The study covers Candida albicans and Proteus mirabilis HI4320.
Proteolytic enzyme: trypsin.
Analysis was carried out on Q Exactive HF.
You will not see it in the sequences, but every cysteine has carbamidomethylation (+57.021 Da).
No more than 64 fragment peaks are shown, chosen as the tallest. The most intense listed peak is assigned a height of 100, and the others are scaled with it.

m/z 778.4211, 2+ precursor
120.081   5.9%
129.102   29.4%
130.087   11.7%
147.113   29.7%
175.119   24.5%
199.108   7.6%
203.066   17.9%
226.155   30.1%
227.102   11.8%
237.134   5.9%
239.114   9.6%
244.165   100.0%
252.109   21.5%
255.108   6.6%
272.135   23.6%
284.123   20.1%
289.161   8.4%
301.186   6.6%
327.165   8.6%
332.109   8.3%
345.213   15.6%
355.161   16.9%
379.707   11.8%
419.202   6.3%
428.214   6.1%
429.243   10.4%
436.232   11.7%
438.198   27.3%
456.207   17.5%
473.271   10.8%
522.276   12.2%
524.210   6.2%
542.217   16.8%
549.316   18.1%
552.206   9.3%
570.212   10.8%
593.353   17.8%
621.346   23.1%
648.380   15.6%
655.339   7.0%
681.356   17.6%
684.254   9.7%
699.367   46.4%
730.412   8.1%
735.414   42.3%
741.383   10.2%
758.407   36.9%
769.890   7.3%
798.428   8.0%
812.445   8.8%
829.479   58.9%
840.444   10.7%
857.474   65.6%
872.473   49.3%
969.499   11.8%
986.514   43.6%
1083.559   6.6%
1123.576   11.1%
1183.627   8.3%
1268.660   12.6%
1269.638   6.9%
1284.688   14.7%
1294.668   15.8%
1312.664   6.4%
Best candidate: RDIHVHVPEGATPK 99%
PTMs: none
Bonds covered: 9 of 13
Species: Proteus mirabilis
Measured neutral mass: 1554.828 Da
Stretches of unproven order: R1-D2, I3-H4, P8-E9, G10-A11
Labelled peaks:
120.081   5.9% "?"
129.102   29.4% "y1-H2O"
130.087   11.7% "y1-NH3"
147.113   29.7% "y1"
175.119   24.5% "?"
199.108   7.6% "TP internal"
203.066   17.9% "?"
226.155   30.1% "y2-H2O"
227.102   11.8% "PE internal"
237.134   5.9% "HV internal"
239.114   9.6% "?"
244.165   100.0% "y2"
252.109   21.5% "?"
255.108   6.6% "b2-NH3"
272.135   23.6% "b2"
284.123   20.1% "PEG internal"
289.161   8.4% "?"
301.186   6.6% "?"
327.165   8.6% "GATP internal"
332.109   8.3% "?"
345.213   15.6% "y3"
355.161   16.9% "PEGA internal"
379.707   11.8% "?"
419.202   6.3% "?"
428.214   6.1% "?"
429.243   10.4% "b7++"
436.232   11.7% "?"
438.198   27.3% "?"
456.207   17.5% "PEGAT internal"
473.271   10.8% "y5"
522.276   12.2% "b4"
524.210   6.2% "?"
542.217   16.8% "?"
549.316   18.1% "?"
552.206   9.3% "?"
570.212   10.8% "?"
593.353   17.8% "a5"
621.346   23.1% "b5"
648.380   15.6% "?"
655.339   7.0% "?"
681.356   17.6% "y7-H2O"
684.254   9.7% "?"
699.367   46.4% "y7"
730.412   8.1% "a6"
735.414   42.3% "?"
741.383   10.2% "b6-NH3"
758.407   36.9% "b6"
769.890   7.3% "?"
798.428   8.0% "y8"
812.445   8.8% "?"
829.479   58.9% "a7"
840.444   10.7% "b7-NH3"
857.474   65.6% "b7"
872.473   49.3% "?"
969.499   11.8% "?"
986.514   43.6% "?"
1083.559   6.6% "b9"
1123.576   11.1% "?"
1183.627   8.3% "?"
1268.660   12.6% "?"
1269.638   6.9% "?"
1284.688   14.7% "?"
1294.668   15.8% "b12-H2O"
1312.664   6.4% "b12"
Likely co-fragmented peptide: SDETHNHSVLFNR, 2+, precursor 778.37. Ions: y1 175.119, b2 203.066, y2 289.161, b3 332.109, y3 436.232, y4 549.316, b5 570.212, y5 648.380, b6 684.254, y6 735.414, y7 872.473, y8 986.514, y9 1123.576